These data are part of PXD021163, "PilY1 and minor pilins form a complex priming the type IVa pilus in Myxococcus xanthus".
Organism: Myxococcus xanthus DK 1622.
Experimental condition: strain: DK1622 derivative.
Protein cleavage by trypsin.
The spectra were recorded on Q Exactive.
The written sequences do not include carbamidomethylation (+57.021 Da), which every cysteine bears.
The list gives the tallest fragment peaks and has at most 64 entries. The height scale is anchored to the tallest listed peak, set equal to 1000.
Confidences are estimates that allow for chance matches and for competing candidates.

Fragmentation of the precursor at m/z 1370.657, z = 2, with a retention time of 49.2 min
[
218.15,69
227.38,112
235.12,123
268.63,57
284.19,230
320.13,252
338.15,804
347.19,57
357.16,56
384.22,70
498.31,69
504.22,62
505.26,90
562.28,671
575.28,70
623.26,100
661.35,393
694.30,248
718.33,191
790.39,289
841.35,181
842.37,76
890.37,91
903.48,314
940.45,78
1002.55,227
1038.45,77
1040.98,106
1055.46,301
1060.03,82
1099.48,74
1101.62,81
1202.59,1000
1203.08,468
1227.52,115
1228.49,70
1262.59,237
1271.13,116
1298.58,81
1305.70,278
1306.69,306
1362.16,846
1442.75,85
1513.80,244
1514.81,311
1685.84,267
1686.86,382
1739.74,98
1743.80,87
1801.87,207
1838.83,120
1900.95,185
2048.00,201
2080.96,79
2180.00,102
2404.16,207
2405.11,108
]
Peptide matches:
1) EAHPGMAFVDGDAHGFVVLEVGGTEAK (high)
Chemical formula: C121H182N32O39S
Monoisotopic mass: 2739.2963 Da
Backbone bonds with an ion: 18 of 26
Taxon: Myxococcus xanthus
Observed mass: 2739.299 Da
Ions assigned: [(218.15, "y2"), (235.12, "internal HP"), (320.13, "b3-H2O"), (338.15, "b3"), (347.19, "y3"), (357.16, "internal PGMA"), (504.22, "internal PGMAF"), (505.26, "y5"), (562.28, "y6"), (623.26, "b6"), (661.35, "y7"), (694.30, "b7"), (790.39, "y8"), (841.35, "b8"), (903.48, "y9"), (940.45, "b9"), (1002.55, "y10"), (1055.46, "b10"), (1101.62, "y11"), (1227.52, "b12"), (1305.70, "y13"), (1362.16, "precursor-NH3^2"), (1442.75, "y14"), (1513.80, "y15"), (1514.81, "y15 M+1"), (1685.84, "y17"), (1686.86, "y17 M+1")]